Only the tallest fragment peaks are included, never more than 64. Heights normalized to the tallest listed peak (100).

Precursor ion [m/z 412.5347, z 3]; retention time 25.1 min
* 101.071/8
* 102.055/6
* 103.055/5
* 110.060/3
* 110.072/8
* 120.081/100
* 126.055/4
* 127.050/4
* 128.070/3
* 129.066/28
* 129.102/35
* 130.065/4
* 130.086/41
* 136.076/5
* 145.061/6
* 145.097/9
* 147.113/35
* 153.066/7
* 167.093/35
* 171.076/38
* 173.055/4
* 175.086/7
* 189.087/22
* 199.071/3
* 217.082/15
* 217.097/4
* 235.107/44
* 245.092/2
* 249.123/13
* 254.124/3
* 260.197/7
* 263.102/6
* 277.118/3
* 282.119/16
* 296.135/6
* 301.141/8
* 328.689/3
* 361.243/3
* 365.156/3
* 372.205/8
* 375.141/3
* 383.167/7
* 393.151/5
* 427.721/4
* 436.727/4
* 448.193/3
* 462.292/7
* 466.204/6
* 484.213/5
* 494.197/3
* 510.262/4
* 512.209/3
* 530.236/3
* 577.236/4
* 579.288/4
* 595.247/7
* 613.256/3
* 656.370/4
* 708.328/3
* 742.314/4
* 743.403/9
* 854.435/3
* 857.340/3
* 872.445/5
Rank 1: TDFESH[+57.0215]TTLK (90%)
PTMs: carbamidomethylation on H6
Chemical formula: C53H82N14O20
Mass error: -0.6 ppm
Bond coverage: 8 of 9
Measured neutral mass: 1234.582 Da
Stretches of unproven order: T1-D2
Explained peaks: 102.055 = immonium E, 110.072 = immonium H, 120.081 = immonium F, 129.102 = y1-H2O, 130.086 = y1-NH3, 147.113 = y1, 189.087 = a2, 199.071 = b2-H2O, 217.082 = b2, 235.107 = int. DF-CO, 249.123 = int. FE-CO, 254.124 = int. SH[+57.0215]-CO, 260.197 = y2, 263.102 = int. DF, 277.118 = int. FE, 282.119 = int. SH[+57.0215], 296.135 = int. H[+57.0215]T, 328.689 = y5^2+, 361.243 = y3, 365.156 = int. SH[+57.0215]T-H2O, 372.205 = y6^2+, 383.167 = int. SH[+57.0215]T, 427.721 = y7-H2O^2+, 436.727 = y7^2+, 462.292 = y4, 484.213 = int. SH[+57.0215]TT, 510.262 = y8^2+, 512.209 = int. ESH[+57.0215]T, 656.370 = y5, 743.403 = y6, 854.435 = y7-H2O, 857.340 = b7-H2O, 872.445 = y7

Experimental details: The analysed material came from Mus musculus. Sample details: strain: CD1; material: plasma; extract: heparin-bound fraction; health: normal pancreas. Protease: trypsin. Spectra were acquired on Q Exactive.